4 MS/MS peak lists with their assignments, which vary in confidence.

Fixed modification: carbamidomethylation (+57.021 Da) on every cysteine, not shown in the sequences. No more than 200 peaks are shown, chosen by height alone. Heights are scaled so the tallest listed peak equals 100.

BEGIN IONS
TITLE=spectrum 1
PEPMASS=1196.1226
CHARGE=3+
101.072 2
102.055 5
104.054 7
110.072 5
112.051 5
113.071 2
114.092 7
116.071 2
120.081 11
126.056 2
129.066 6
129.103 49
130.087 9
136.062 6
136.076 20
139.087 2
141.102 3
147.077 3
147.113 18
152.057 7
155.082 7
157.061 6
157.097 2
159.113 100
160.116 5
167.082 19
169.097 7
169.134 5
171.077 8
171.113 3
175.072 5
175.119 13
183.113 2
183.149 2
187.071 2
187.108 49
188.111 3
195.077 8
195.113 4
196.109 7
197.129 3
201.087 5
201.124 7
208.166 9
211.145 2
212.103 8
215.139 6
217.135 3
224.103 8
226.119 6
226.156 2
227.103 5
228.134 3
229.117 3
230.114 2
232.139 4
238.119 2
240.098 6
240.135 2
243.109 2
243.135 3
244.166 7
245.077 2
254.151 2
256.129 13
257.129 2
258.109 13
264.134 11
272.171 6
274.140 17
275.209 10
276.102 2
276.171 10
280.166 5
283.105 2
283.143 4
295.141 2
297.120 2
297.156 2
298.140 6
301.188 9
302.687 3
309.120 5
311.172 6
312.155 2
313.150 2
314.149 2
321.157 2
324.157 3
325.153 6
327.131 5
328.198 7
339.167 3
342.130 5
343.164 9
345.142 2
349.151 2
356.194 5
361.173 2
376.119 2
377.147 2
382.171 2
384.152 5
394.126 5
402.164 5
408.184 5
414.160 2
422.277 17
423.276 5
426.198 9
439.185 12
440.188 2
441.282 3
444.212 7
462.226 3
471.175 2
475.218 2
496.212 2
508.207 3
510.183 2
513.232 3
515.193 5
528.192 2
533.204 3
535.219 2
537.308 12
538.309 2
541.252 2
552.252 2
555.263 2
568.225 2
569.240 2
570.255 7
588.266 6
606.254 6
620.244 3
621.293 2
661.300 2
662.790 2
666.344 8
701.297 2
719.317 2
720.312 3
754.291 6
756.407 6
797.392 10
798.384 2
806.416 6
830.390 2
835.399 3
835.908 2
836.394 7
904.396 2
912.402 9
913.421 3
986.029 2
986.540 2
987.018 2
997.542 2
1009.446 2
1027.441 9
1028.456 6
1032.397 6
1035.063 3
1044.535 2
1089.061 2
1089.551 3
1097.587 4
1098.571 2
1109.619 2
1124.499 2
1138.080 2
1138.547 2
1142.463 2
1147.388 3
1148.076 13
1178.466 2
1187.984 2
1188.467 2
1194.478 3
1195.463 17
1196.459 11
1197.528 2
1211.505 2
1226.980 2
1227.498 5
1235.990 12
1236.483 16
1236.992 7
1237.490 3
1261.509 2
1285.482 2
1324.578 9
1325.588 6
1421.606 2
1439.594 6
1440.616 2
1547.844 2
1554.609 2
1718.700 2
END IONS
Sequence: none found

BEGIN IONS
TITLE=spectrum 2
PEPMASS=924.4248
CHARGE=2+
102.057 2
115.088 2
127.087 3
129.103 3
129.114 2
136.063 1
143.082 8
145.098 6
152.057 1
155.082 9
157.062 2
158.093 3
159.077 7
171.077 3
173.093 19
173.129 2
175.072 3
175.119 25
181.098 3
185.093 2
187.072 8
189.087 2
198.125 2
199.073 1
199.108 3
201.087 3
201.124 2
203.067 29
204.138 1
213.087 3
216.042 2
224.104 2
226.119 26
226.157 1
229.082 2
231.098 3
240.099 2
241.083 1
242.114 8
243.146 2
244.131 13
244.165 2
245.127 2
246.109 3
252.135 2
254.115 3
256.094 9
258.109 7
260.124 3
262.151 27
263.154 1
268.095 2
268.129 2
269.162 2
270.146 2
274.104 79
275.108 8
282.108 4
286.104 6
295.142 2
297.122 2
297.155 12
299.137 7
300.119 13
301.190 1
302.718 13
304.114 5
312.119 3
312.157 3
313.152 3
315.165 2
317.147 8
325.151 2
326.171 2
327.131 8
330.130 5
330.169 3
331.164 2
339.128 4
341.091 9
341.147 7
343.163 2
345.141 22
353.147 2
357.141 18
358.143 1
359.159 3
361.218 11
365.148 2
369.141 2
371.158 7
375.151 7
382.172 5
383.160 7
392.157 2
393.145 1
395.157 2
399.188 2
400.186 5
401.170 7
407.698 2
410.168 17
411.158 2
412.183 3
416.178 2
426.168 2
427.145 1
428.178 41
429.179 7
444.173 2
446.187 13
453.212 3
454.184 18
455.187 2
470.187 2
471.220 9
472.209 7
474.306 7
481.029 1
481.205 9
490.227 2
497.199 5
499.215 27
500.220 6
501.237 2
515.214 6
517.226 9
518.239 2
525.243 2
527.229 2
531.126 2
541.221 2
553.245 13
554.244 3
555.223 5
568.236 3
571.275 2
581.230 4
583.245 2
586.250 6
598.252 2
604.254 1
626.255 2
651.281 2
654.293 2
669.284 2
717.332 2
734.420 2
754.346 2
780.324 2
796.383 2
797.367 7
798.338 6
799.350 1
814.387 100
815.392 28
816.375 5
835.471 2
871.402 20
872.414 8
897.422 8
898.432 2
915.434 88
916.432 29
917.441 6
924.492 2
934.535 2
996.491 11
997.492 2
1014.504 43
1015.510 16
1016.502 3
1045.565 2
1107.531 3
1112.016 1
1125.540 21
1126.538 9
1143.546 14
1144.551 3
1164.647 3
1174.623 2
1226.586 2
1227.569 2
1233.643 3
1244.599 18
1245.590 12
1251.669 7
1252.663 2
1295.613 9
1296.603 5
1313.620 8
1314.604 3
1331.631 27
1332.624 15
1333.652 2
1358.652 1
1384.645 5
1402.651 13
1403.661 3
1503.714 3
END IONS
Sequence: SDAATASTEVTPY(ph)LVSR, confident, 99%
Formula: C75H123N20O32P | Precursor error: +0.0 ppm | Explained intensity: 71%
Peaks accounted for: 175.119 is y1, 262.151 is y2, 361.218 is y3, 474.306 is y4, 717.332 is y5, 814.387 is y6, 915.434 is y7, 1014.504 is y8, 1143.546 is y9, 1244.599 is y10, 1331.631 is y11, 1402.651 is y12, 1503.714 is y13, 203.067 is b2, 274.104 is b3, 345.141 is b4, 446.187 is b5, 517.226 is b6, 604.254 is b7, 158.093 is y1-NH3, 245.127 is y2-NH3, 796.383 is y6-H2O, 797.367 is y6-NH3, 897.422 is y7-H2O, 996.491 is y8-H2O, 1125.540 is y9-H2O, 1226.586 is y10-H2O, 1227.569 is y10-NH3, 1313.620 is y11-H2O, 1314.604 is y11-NH3, 1384.645 is y12-H2O, 256.094 is b3-H2O, 327.131 is b4-H2O, 428.178 is b5-H2O, 499.215 is b6-H2O, 586.250 is b7-H2O, 175.072 is a2, 246.109 is a3, 317.147 is a4, 115.088 is int. AA-CO, 143.082 is int. AA, 145.098 is int. AT-CO, 155.082 is int. AT-H2O, 159.077 is int. AS, 171.077 is int. ST-H2O, 173.093 is int. AT, 173.129 is int. VT-CO, 181.098 is int. TP-H2O, 187.072 is int. DA, 189.087 is int. ST, 199.108 is int. TP, 201.124 is int. VT, 213.087 is int. TE-H2O, 226.119 is int. AAT-H2O, 231.098 is int. TE, 242.114 is int. TAS-H2O, 244.131 is int. AAT, 258.109 is int. DAA, 260.124 is int. TAS, 312.157 is int. TEV-H2O, 315.165 is int. AATA, 330.169 is int. TEV, 331.164 is int. ATAS, 341.091 is int. PY(ph), 359.159 is int. DAAT, 553.245 is int. PY(ph)LV, 555.223 is int. TPY(ph)L, 102.057 is immonium E, 129.114 is immonium R, 216.042 is immonium Y(ph), 263.154 is y2 M+1, 275.108 is b3 M+1, 429.179 is b5-H2O M+1, 500.220 is b6-H2O M+1, 554.244 is int. PY(ph)LV M+1, 815.392 is y6 M+1, 898.432 is y7-H2O M+1, 916.432 is y7 M+1, 917.441 is y7 M+2, 997.492 is y8-H2O M+1, 1015.510 is y8 M+1, 1016.502 is y8 M+2, 1126.538 is y9-H2O M+1, 1144.551 is y9 M+1, 1245.590 is y10 M+1, 1332.624 is y11 M+1, 1403.661 is y12 M+1

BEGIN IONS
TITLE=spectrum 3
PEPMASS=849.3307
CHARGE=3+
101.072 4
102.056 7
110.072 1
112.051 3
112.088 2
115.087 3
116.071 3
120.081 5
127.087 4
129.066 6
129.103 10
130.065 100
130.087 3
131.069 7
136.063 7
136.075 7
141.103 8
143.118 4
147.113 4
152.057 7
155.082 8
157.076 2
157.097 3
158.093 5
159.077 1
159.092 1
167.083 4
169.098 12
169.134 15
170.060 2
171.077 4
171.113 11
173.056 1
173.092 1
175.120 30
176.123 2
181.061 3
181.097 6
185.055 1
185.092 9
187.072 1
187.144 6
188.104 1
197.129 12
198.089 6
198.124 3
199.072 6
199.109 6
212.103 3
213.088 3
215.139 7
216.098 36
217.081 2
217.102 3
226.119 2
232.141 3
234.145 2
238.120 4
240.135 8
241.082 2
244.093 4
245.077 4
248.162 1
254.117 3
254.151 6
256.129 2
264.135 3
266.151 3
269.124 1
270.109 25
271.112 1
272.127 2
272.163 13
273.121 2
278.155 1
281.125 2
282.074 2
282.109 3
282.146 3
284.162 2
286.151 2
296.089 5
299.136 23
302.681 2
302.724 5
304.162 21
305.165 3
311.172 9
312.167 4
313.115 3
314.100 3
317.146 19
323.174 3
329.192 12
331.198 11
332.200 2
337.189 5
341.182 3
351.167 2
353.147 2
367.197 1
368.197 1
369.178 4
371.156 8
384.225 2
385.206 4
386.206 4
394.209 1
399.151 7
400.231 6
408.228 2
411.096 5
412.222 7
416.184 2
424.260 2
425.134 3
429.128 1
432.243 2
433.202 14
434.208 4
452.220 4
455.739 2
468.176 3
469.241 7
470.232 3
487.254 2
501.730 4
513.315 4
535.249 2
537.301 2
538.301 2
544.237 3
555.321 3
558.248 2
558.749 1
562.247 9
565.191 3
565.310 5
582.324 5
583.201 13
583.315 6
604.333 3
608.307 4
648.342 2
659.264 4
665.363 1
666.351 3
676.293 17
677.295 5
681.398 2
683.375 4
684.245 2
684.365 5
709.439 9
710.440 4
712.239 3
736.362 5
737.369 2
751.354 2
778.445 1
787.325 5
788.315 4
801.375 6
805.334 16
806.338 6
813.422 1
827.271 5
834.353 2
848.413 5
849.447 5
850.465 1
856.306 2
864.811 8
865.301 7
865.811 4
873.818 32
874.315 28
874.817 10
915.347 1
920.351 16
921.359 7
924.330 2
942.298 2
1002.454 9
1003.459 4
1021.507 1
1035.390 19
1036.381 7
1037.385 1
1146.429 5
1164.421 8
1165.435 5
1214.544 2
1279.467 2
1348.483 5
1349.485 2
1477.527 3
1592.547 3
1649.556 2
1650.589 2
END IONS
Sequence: none found

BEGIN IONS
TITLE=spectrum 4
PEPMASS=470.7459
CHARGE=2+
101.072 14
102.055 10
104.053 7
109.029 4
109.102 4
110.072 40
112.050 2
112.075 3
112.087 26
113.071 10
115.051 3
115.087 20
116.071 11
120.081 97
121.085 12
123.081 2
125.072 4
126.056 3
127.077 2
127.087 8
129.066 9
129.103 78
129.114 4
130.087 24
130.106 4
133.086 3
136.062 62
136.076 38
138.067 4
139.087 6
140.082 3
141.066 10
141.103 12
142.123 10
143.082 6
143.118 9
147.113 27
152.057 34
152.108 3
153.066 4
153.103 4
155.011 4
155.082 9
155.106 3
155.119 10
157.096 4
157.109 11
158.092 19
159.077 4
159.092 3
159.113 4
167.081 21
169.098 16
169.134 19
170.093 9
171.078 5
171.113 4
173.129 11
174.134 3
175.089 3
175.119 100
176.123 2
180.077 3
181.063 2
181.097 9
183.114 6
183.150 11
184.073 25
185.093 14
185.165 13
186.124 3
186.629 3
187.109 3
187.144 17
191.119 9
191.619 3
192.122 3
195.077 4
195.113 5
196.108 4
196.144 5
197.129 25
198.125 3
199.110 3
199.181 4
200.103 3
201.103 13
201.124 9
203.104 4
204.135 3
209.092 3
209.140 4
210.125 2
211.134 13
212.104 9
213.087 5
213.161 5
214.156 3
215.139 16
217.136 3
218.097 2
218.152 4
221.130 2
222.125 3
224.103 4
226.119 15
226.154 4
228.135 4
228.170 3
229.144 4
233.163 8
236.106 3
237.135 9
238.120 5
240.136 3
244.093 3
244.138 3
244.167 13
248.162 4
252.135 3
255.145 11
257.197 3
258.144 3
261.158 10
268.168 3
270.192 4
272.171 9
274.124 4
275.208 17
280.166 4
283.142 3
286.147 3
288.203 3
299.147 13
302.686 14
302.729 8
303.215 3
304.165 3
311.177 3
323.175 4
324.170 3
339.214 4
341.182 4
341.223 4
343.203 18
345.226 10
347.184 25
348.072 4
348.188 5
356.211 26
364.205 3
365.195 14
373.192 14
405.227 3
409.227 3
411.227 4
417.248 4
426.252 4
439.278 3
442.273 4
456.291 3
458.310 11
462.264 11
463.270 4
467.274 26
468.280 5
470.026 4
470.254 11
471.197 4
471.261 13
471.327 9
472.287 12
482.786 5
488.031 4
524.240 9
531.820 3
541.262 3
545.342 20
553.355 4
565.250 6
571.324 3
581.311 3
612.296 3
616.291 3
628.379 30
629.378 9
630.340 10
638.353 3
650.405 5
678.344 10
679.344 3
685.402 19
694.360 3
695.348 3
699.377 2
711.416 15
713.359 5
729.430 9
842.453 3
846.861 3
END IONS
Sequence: ITT(ph)SLGLR, leaning, 80% or IT(ph)TSLGLR, doubtful, 10% or ITTS(ph)LGLR, doubtful, 5%
Same sequence; the site is what is uncertain.
Peaks accounted for, assuming the first: 175.119 is y1, 288.203 is y2, 345.226 is y3, 458.310 is y4, 545.342 is y5, 215.139 is b2, 157.109 is y1-H2O, 158.092 is y1-NH3, 270.192 is y2-H2O, 628.379 is y6-H3PO4, 729.430 is y7-H3PO4, 197.129 is b2-H2O, 187.144 is a2, 112.087 is immonium R-NH3, 129.114 is immonium R, 159.092 is y1-NH3 M+1, 176.123 is y1 M+1, 629.378 is y6-H3PO4 M+1

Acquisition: Organism(s): Neurospora crassa. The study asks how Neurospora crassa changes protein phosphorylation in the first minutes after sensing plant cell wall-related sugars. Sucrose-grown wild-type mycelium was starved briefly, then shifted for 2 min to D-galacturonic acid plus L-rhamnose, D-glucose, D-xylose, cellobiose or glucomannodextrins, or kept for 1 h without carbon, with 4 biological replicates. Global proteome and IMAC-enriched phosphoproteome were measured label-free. Data acquired on Q Exactive.